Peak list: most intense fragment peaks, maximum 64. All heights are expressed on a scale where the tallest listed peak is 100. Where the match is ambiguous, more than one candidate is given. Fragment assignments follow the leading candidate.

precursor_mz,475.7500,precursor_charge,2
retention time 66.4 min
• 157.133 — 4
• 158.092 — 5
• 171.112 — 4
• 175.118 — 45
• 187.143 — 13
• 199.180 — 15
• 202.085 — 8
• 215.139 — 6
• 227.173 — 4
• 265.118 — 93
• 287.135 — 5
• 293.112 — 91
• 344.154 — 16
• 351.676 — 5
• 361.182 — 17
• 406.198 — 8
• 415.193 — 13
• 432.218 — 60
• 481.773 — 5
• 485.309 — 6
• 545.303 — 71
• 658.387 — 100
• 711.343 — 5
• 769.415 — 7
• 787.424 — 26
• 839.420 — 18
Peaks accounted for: 158.092 -> y1-17, 175.118 -> y1, 199.180 -> int(II-28), 227.173 -> int(II), 265.118 -> a2, 287.135 -> y2-17, 293.112 -> b2, 344.154 -> y3-17, 361.182 -> y3, 406.198 -> b3, 415.193 -> y4-17, 432.218 -> y4, 545.303 -> y5, 658.387 -> y6, 769.415 -> y7-18, 787.424 -> y7
Proposed sequence: YEIIAGER
Posterior probability: 0.99
Elemental formula: C42H67N11O14
Theoretical neutral mass: 949.4869 Da
Error: -1.5 ppm
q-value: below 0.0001
Species: Pseudomonas aeruginosa
Measured neutral mass: 949.485 Da

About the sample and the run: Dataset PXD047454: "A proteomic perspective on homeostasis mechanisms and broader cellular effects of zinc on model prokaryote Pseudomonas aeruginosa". The sample analysed here came from Pseudomonas aeruginosa PAO1. Recorded for this sample: material: cells; medium: M9 minimal medium; time: 16 h (mid-log phase). Enzyme used for proteolysis: trypsin. Run on Q Exactive.